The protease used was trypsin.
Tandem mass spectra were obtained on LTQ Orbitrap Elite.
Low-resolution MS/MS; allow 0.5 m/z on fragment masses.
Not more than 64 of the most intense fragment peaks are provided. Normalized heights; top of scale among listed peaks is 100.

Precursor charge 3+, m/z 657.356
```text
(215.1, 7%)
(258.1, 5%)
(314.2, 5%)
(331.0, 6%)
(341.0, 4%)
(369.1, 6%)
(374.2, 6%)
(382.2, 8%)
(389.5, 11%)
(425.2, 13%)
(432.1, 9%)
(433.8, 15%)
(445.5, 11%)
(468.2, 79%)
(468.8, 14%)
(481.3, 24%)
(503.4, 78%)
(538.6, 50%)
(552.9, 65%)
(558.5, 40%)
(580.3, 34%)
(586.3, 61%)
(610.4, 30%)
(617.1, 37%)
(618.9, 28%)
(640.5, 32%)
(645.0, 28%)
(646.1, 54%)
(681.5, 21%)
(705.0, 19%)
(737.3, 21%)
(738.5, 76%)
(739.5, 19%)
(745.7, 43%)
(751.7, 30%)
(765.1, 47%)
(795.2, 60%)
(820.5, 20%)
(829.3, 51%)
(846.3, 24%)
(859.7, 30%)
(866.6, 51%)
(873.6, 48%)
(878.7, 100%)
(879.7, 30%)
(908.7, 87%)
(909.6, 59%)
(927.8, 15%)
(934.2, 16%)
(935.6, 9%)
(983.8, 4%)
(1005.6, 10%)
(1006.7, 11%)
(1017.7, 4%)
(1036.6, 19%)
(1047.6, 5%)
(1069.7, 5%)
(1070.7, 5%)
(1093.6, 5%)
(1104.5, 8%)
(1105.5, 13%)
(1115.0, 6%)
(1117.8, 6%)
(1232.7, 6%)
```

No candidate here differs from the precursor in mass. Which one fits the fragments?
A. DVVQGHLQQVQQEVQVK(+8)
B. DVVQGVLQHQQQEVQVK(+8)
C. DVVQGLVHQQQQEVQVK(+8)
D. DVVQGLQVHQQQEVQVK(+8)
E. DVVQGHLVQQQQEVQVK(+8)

Answer: A
How many b and y ions does each candidate match? 22 for A, 19 for B, 20 for C, 19 for D and 20 for E.

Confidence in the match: very strong
Peak assignments: 215.1 (b2), 314.2 (b3), 382.2 (y3), 425.2 (b4-NH3), 433.8 (y7^2+), 481.3 (y4), 503.4 (b9^2+), 552.9 (b10^2+), 586.3 (y15^3+), 610.4 (y5), 617.1 (b11^2+), 738.5 (y6), 739.5 (y6 13C), 745.7 (b13^2+), 765.1 (y13^2+), 795.2 (b14^2+), 829.3 (y14^2+), 866.6 (y7), 878.7 (y15^2+), 908.7 (b16^2+), 1005.6 (b9), 1093.6 (y9), 1104.5 (b10), 1232.7 (b11)